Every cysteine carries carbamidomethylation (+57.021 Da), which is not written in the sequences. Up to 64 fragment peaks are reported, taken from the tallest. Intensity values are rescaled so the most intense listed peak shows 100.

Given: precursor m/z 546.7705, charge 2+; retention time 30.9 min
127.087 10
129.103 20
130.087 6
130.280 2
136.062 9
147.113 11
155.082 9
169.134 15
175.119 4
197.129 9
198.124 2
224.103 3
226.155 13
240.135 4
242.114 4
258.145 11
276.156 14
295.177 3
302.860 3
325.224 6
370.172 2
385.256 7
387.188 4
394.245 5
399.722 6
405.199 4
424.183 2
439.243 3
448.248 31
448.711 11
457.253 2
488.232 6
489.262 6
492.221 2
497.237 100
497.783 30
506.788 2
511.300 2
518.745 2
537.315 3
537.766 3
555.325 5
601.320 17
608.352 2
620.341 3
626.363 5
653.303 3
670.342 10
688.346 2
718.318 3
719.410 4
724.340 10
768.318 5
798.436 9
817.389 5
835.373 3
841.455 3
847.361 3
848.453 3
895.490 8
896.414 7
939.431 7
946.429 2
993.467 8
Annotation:
* 147.113 = y1 +K
* 276.156 = y2 +E
* 718.318 = b7
* 817.389 = b8 +V
* 946.429 = b9 +E
* 129.103 = y1-H2O
* 130.087 = y1-NH3
* 258.145 = y2-H2O
* 424.183 = b5-NH3
* 537.766 = precursor-H2O++
Shortlist:
1) AQSGPYNVEK (80%)
Measured neutral mass: 1091.526 Da

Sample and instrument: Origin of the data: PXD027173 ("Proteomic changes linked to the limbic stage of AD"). organism=Homo sapiens. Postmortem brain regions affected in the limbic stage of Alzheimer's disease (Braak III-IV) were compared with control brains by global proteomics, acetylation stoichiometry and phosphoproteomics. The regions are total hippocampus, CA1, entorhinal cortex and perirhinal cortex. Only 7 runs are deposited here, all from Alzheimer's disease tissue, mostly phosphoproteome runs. Experimental condition: material: brain tissue, entorhinal cortex; clinical group: Alzheimer's disease (Braak stage III-IV); extract: Fe(III)-IMAC phosphopeptide enrichment. Proteolytic enzyme: trypsin. Run on Q Exactive HF, fragmented with HCD.